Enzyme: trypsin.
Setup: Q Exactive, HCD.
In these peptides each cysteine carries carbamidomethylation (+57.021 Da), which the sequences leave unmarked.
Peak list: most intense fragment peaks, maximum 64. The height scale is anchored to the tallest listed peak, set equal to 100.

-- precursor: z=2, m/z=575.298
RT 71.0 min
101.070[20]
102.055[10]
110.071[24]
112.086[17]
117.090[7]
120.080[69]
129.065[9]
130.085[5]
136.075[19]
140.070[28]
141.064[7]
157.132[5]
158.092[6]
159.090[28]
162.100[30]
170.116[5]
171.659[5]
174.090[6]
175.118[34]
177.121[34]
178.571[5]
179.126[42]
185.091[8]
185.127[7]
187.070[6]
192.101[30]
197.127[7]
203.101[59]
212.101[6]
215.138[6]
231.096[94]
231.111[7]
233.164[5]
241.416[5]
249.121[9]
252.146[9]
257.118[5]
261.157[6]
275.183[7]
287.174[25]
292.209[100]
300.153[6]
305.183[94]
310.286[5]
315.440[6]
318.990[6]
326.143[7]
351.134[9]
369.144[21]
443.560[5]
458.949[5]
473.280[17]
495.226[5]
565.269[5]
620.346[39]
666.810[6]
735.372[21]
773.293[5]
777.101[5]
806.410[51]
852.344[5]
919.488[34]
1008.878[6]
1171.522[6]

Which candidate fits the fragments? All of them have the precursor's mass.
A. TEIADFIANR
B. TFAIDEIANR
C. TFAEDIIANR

(A)
How many b and y ions match? 7 for A, 3 for B and 3 for C.

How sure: 99%
Identified fragments:
ion	m/z
imm(E)	102.055
imm(R-NH3)	112.086
imm(F)	120.080
y1-NH3	158.092
y1	175.118
a2	203.101
b2	231.096
int. IAD	300.153
y4	473.280
y5	620.346
y6	735.372
y7	806.410
y8	919.488